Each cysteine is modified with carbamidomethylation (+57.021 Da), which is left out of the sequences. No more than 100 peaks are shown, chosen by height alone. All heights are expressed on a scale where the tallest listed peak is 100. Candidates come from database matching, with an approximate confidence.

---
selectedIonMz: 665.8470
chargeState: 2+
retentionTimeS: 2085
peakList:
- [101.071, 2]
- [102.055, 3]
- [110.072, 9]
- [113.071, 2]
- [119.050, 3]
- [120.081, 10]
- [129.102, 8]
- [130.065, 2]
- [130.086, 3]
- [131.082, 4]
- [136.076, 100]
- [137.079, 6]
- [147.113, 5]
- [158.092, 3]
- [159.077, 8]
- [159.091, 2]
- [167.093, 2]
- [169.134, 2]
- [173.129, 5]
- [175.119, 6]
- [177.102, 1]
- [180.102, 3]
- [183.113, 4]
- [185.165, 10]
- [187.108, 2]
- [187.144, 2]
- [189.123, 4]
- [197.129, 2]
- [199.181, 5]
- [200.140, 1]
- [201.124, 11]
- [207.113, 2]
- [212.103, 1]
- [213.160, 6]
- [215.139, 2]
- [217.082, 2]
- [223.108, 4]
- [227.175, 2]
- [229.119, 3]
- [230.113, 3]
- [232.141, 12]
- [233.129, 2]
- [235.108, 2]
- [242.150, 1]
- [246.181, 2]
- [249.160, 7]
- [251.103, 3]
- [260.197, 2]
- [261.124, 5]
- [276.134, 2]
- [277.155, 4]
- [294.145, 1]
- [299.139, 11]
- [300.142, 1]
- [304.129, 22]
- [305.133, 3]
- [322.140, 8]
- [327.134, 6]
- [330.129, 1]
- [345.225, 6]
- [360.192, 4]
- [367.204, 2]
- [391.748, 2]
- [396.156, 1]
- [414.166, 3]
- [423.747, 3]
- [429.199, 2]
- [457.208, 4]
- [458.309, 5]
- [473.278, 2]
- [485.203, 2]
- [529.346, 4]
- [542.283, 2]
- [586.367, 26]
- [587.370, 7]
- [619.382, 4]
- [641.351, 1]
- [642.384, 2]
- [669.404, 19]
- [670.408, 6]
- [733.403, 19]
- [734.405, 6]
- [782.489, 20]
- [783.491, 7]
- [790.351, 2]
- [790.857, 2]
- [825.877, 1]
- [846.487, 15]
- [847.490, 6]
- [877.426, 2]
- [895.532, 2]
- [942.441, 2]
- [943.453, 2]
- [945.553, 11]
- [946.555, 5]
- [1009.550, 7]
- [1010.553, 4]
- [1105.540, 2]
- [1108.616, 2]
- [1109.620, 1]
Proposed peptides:
1. ASYYLM[Oxidation]GALLGR 0.99
Explained intensity: 72%
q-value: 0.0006
Fragment ions: a2 131.082, imm(Y) 136.076, imm(Y) 13C 137.079, y1-NH3 158.092, b2 159.077, y1 175.119, internal-LL-CO 199.181, internal-SY-CO 223.108, internal-LL 227.175, y2 232.141, internal-GAL 242.150, internal-YL-CO 249.160, internal-SY 251.103, internal-YL 277.155, a3 294.145, internal-YY-CO 299.139, internal-YY-CO 13C 300.142, b3-H2O 304.129, b3-H2O 13C 305.133, b3 322.140, internal-YY 327.134, y3 345.225, y7^2 367.204, y8-CH4SO^2 391.748, internal-SYY-H2O 396.156, internal-SYY 414.166, y8^2 423.747, a4 457.208, y4 458.309, b4 485.203, y5 529.346, y6 586.367, y6 13C 587.370, y7-CH4SO 669.404, y7-CH4SO 13C 670.408, y7 733.403, y7 13C 734.405, y8-CH4SO 782.489, y8-CH4SO 13C 783.491, y8 846.487, y8 13C 847.490, y9-CH4SO 945.553, y9-CH4SO 13C 946.555, y9 1009.550, y9 13C 1010.553, y10-CH4SO 1108.616, y10-CH4SO 13C 1109.620

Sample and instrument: Sample conditions: organism: SEM1b microbial consortium (Ruminiclostridium thermocellum, Coprothermobacter proteolyticus, Methanothermobacter thermautotrophicus and others); material: cells from culture; medium: spruce cellulose medium; time: 38 h. The protease here was trypsin. Note that the data were acquired on Q Exactive with HCD fragmentation.